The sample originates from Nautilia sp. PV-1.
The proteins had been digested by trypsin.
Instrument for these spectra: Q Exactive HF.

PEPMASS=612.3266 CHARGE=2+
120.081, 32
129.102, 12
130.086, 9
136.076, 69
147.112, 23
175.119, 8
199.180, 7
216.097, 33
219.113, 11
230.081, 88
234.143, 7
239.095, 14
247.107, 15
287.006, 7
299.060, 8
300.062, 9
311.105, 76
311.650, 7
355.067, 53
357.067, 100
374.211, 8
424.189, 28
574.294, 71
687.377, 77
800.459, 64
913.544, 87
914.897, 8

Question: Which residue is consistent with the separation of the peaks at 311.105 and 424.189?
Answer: Spacing 113.084 -> leucine or isoleucine (L/I), residue mass 113.084.

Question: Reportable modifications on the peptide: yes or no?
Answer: Yep: oxidation on M2.

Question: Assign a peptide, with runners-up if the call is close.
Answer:
* YM[+15.9949]ILLGEVGGR, probability 99%

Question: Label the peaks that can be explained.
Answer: Y immonium at 136.076 | y1 at 175.119 | b2-64 at 247.107 | b2 at 311.105 | int M[+15.9949]IL at 374.211 | b3 at 424.189 | y6 at 574.294 | y7 at 687.377 | y8 at 800.459 | y9 at 913.544

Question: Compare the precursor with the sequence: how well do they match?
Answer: The theoretical value, m/z 612.3263, yields a relative error of +0.5 ppm.

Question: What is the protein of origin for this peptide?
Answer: ATP-citrate synthase (ATP-citrate (Pro-S-)-lyase) (NAMH_0714, B9L917, Nautilia profundicola), residues 225 to 235.

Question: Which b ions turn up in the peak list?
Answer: b2 and b3.

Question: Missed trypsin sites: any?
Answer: The peptide contains none.